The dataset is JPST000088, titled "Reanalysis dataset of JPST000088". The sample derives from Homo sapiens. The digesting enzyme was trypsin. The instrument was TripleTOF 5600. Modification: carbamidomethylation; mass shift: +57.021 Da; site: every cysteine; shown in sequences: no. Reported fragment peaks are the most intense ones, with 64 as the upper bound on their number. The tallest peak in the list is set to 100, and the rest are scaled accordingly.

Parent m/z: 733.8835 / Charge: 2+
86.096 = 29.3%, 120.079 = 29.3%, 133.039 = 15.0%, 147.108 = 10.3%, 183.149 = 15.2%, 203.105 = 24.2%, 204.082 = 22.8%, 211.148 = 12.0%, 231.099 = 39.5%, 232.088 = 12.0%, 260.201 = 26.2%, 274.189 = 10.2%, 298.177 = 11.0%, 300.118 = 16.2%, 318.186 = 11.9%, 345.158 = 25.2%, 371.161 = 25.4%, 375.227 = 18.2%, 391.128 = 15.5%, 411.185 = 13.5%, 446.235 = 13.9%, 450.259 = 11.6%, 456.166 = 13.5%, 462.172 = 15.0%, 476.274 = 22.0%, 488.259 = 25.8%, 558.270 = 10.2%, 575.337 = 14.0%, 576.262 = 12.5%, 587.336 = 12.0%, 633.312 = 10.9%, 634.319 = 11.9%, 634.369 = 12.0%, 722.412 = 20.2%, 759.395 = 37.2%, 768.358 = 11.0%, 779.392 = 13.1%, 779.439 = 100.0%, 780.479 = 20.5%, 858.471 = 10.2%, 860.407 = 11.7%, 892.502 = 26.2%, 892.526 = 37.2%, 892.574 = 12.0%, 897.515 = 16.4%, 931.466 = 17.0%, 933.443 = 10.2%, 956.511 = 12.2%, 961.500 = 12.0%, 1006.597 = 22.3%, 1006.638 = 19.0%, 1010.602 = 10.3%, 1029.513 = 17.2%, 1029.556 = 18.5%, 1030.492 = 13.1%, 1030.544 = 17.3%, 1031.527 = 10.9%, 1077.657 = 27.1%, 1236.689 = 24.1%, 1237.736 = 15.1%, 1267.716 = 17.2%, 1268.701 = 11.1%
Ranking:
1) TECALLGFVTDLK [99%]
PTMs: only the fixed ones | Molecular formula: C65H107N15O21S | Calculated monoisotopic mass: 1465.7487 Da | Precursor mass error: +2.6 ppm | Intensity explained: 37% | Protein match: Plasma membrane calcium-transporting ATPase 4 (ATP2B4, P23634) | Protein's organism: Homo sapiens | Neutral mass: 1465.752 Da | Residues the ladder does not order: T1-E2, L12-K13
Ion assignments: 260.201 is y2 +LK | 375.227 is y3 +D | 476.274 is y4 +T | 575.337 is y5 +V | 722.412 is y6 +F | 779.439 is y7 +G | 892.526 is y8 +L | 1236.689 is y11 +CAL | 231.099 is b2 +TE | 391.128 is b3 +C | 462.172 is b4 +A | 203.105 is a2 | 318.186 is int(LGF) | 86.096 is immonium L/I | 120.079 is immonium F